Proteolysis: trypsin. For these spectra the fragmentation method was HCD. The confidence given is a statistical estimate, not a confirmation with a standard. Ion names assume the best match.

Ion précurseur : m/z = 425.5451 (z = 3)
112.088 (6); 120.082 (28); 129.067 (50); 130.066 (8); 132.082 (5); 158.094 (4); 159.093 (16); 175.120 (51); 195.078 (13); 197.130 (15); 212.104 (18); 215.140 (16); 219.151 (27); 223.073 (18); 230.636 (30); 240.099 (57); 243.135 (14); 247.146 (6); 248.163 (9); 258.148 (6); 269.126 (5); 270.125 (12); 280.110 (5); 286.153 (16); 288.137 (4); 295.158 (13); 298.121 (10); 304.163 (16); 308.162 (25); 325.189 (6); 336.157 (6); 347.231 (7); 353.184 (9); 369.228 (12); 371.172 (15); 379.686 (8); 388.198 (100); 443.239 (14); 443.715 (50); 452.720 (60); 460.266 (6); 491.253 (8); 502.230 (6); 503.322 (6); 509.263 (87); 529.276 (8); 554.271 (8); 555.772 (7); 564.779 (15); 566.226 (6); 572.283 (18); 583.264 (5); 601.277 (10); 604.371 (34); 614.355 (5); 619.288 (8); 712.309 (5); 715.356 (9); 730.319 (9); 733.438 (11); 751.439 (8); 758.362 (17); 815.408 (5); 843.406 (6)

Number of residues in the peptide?
It contains 9 residues.

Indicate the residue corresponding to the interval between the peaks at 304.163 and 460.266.
Observed 156.103, residue mass 156.101, matched to arginine (R).

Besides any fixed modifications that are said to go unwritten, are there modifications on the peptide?
No.

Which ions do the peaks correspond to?
m/z 175.12: y1
m/z 304.16: y2
m/z 460.27: y3
m/z 230.64: y3 2+
m/z 295.16: y4 2+
m/z 388.20: y5 2+
m/z 452.72: y6 2+
m/z 509.26: y7 2+
m/z 158.09: y1-NH3
m/z 286.15: y2-H2O
m/z 443.24: y3-NH3
m/z 572.28: y4-NH3
m/z 758.36: y5-NH3
m/z 379.69: y5-NH3 2+
m/z 443.72: y6-H2O 2+
m/z 564.78: y8-NH3 2+
m/z 240.10: b2-H2O
m/z 353.18: b3-H2O
m/z 215.14: int(LE-CO)
m/z 243.14: int(LE)
m/z 601.28: int(EWER)
m/z 112.09: R-NH3 immonium
m/z 159.09: W immonium

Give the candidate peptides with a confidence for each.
{"EQLEWERER": "confident"}
Another precursor seems to contribute: VFTGVVTK, charge 2, m/z 425.76; its peaks: b2 247.15, y2 248.16, y3 347.23, y5 503.32, y6 604.37, y7 751.44